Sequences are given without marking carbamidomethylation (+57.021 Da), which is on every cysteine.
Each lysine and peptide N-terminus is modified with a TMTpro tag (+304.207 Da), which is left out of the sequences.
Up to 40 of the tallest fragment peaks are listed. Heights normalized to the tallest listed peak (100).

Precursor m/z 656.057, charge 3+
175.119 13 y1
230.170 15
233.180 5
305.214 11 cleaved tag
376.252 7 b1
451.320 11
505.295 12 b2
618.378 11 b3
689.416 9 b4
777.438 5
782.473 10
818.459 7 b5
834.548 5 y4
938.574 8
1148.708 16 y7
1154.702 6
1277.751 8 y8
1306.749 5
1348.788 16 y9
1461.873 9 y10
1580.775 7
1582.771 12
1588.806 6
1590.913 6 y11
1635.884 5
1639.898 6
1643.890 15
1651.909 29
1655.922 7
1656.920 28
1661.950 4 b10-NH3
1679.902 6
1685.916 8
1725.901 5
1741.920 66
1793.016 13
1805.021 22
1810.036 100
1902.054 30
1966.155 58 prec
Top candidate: AEIAESQVNKLR (prob. 99%)
Modified residues: only the fixed ones
Molecular formula: C73[13C]14H150N20[15N]4O26
Theoretical neutral mass: 1965.1504 Da
Explained intensity: 31%
Bond coverage: 7 of 11
Taxon: Python bivittatus
Order taken from the database: S6-V8, N9-L11

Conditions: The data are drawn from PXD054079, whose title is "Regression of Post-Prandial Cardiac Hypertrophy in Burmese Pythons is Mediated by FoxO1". The sample comes from Python bivittatus. Proteolysis: trypsin. The mass spectrometer used for acquisition was Q Exactive HF-X. Charge deconvolution was applied to those fragments whose charge was readable.